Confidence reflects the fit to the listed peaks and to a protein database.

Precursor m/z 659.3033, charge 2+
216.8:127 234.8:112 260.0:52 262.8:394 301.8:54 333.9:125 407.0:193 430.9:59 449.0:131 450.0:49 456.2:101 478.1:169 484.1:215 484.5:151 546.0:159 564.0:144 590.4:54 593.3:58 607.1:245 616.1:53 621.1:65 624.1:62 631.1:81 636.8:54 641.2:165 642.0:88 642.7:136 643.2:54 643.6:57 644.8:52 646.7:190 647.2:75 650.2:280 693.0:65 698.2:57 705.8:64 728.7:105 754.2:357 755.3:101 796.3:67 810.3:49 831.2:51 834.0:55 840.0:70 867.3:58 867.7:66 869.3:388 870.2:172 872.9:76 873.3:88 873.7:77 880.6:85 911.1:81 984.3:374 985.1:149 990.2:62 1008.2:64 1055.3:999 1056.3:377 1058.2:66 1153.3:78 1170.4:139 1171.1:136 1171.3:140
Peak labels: 260.0 [y2]; 407.0 [y3]; 478.1 [y4]; 607.1 [y5]; 754.2 [y6]; 869.3 [y7]; 984.3 [y8]; 1055.3 [y9]; 1170.4 [y10]; 262.8 [b2]; 333.9 [b3]; 449.0 [b4]; 564.0 [b5]; 840.0 [b7]; 911.1 [b8]; 1058.2 [b9]; 1171.3 [b10]; 430.9 [b4-H2O]; 546.0 [b5-H2O]; 693.0 [b6-H2O]; 234.8 [a2]; 650.2 [prec-H2O(2+)]; 450.0 [b4 M+1]; 755.3 [y6 M+1]; 870.2 [y7 M+1]; 985.1 [y8 M+1]; 1056.3 [y9 M+1]
Interpretation: FDADDFEAFLK
Confidence: very strong, 99%
Mods: none
Calculated mass: 1316.5925 Da
Precursor neutral mass: 1316.592 Da

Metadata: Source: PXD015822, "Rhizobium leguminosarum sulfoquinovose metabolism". The biological material was derived from Rhizobium cf. leguminosarum. The protease here was trypsin. Fragmentation was carried out by CID, with LTQ Orbitrap Elite as the instrument. The fragment scans are low resolution (about ±0.5 m/z).